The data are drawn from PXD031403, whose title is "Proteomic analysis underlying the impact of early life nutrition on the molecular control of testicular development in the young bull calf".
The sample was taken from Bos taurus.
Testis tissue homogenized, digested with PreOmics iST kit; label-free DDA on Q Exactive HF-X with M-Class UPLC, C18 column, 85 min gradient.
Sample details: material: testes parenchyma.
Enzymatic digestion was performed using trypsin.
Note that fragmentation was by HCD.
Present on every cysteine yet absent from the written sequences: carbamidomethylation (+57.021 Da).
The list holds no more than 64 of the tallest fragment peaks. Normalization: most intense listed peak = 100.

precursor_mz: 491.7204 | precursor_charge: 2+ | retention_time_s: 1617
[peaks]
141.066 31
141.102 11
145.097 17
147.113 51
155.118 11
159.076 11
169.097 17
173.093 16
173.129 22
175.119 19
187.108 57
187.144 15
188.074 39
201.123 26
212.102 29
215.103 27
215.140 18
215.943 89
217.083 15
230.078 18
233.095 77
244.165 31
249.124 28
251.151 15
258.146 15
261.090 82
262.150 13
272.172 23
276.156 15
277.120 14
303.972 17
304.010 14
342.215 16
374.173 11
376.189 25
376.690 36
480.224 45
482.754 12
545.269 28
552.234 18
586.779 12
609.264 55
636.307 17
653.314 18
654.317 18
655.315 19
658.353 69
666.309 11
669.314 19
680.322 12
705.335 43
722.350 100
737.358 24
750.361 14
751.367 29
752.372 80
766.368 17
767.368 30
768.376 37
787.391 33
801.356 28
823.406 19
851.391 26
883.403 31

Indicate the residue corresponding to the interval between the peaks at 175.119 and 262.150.
Spacing 87.031 -> serine (S), residue mass 87.032.

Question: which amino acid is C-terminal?
Arginine [R].

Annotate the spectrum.
y1+ +R: 175.119
y2+ +S: 262.150
y4+ +AM[Oxidation]: 480.224
y5+ +E: 609.264
y6+ +L: 722.350
y7+ +E: 851.391
b2+ +ME: 261.090
b3+ +L: 374.173
y5-CH4SO+: 545.269
y6-CH4SO+: 658.353
y7-CH4SO+: 787.391
a2+: 233.095

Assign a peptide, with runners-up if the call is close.
MELEAM[Oxidation]SR
Assignment confidence: confident, 99%

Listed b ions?
b2 and b3.

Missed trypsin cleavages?
No missed sites.